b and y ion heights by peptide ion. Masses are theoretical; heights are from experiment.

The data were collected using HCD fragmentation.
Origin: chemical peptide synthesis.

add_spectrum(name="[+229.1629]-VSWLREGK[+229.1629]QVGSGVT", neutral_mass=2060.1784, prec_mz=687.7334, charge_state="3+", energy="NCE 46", peaks=[(1190.658, 2, "y10"), (1061.615, 2, "y9"), (1057.599, 14, "b7"), (922.033, 3, "b13 2+"), (893.522, 4, "b12 2+"), (871.535, 6, "b5"), (850.006, 2, "b11 2+"), (771.961, 7, "b9 2+"), (730.425, 9, "y12 2+"), (715.434, 28, "b4"), (707.932, 8, "b8 2+"), (602.350, 58, "b3"), (531.311, 2, "y9 2+"), (529.303, 3, "b7 2+"), (500.793, 3, "b6 2+"), (436.271, 9, "b5 2+"), (416.271, 88, "b2"), (329.239, 100, "b1"), (219.134, 9, "y2"), (120.066, 41, "y1")])

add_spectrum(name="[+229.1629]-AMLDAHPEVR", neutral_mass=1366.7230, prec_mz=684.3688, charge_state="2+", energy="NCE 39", peaks=[(1094.550, 6, "b8"), (1067.530, 16, "y9"), (936.490, 10, "y8"), (868.455, 33, "b6"), (823.406, 10, "y7"), (731.396, 62, "b5"), (708.379, 83, "y6"), (660.359, 100, "b4"), (637.342, 7, "y5"), (597.313, 5, "b9 2+"), (547.779, 13, "b8 2+"), (545.332, 11, "b3"), (534.269, 4, "y9 2+"), (500.283, 23, "y4"), (483.257, 31, "b7 2+"), (434.731, 8, "b6 2+"), (432.248, 27, "b2"), (301.207, 36, "b1"), (274.187, 71, "y2"), (175.119, 45, "y1")])

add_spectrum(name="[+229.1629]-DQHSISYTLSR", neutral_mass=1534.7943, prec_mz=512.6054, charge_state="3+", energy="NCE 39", peaks=[(926.494, 18, "y8"), (839.462, 24, "y7"), (726.378, 77, "y6"), (697.347, 8, "b4"), (639.346, 23, "y5"), (610.315, 15, "b3"), (476.283, 21, "y4"), (473.256, 100, "b2"), (449.235, 5, "b6 2+"), (405.719, 4, "b5 2+"), (375.235, 8, "y3"), (349.177, 55, "b4 2+"), (345.197, 59, "b1"), (305.661, 54, "b3 2+"), (262.151, 6, "y2"), (175.119, 22, "y1")])